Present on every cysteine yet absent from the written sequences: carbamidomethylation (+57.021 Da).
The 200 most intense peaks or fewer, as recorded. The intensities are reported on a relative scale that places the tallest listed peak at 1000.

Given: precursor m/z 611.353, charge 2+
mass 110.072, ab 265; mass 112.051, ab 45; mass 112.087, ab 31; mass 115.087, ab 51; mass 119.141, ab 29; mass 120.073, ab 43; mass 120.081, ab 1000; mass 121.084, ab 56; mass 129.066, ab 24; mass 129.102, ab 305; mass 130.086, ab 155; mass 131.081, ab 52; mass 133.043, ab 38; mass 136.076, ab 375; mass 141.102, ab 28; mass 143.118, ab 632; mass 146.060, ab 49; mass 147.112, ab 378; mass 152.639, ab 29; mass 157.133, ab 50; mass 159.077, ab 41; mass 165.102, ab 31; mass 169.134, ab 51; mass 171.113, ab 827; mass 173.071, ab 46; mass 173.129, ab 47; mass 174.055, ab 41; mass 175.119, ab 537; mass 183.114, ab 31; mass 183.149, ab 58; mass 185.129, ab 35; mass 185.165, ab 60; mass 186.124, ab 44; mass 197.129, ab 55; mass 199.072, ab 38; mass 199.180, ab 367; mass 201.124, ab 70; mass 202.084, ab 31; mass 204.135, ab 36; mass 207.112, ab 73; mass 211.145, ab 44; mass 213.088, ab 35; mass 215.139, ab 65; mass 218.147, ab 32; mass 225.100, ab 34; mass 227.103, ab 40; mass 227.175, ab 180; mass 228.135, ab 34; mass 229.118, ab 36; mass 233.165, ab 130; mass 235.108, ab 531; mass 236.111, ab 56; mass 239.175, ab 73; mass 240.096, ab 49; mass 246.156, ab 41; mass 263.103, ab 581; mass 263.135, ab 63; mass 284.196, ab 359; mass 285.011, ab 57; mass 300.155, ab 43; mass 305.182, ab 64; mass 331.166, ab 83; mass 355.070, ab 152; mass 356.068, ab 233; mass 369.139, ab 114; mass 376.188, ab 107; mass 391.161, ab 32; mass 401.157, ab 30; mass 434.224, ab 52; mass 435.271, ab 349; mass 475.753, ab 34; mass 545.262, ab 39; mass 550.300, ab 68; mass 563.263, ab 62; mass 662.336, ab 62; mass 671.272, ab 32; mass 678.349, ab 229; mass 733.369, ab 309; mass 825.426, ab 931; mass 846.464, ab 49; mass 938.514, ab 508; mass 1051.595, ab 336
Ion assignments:
120.081 Imm-F
825.426 y6+
171.113 b2+
143.118 a2+
263.103 DF internal
175.119 y1+
235.108 DF-CO internal
938.514 y7+
199.180 LI-CO internal
284.196 b3+
435.271 y3+
1051.595 y8+
678.349 y5+
227.175 LI internal
376.188 DFI internal
331.166 y5-NH3++
550.300 y4+
121.084 Imm-F isotope
236.111 DF-CO internal isotope
391.161 FQD internal
112.087 Imm-R-NH3
Putative IDs:
1. AVLIFQDFIR: 99%
Modified residues: none | Monoisotopic mass: 1220.6917 Da | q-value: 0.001 | Neutral mass: 1220.691 Da | Stretches of unproven order: A1-V2, F8-I9

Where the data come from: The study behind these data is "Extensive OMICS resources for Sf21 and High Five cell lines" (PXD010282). Organisms in this study: Spodoptera frugiperda and Trichoplusia ni. Experimental condition: strain: Sf21; material: cells; extract: tryptic peptides, high pH reversed-phase prefractionated; method: MaxQuant Andromeda peak list, HCD FTMS. enzyme=trypsin. The peak lists were processed by MaxQuant, which moves fragments of known charge to their 1+ m/z.